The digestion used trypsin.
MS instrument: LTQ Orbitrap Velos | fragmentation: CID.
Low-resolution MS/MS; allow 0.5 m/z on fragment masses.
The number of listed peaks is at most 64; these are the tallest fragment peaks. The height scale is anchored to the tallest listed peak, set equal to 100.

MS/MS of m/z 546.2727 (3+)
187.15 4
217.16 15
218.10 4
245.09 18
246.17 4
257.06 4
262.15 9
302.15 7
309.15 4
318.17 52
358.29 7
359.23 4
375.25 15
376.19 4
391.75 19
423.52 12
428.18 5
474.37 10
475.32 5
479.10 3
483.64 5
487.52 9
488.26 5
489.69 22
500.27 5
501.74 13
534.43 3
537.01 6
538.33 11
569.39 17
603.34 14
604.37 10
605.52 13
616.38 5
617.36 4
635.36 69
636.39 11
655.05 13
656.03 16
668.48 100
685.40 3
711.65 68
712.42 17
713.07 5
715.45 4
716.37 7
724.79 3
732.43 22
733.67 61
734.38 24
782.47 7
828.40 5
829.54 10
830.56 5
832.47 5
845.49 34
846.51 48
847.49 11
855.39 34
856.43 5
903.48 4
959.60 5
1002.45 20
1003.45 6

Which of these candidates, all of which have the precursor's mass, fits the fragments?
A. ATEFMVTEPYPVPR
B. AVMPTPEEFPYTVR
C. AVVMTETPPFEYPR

Option B: AVMPTPEEFPYTVR. Matched b and y fragment ions: 3 for A, 13 for B and 5 for C.

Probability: 0.99
Peak annotations: 302.15: b3, 318.17: y5 2+, 358.29: y3-NH3, 375.25: y3, 376.19: y3 isotope, 391.75: y6 2+, 428.18: b8 2+, 500.27: b5, 501.74: b9 2+, 538.33: y4, 569.39: y9 2+, 635.36: y5, 636.39: y5 isotope, 668.48: y11 2+, 733.67: y12 2+, 782.47: y6, 855.39: b8, 856.43: b8 isotope, 1002.45: b9, 1003.45: b9 isotope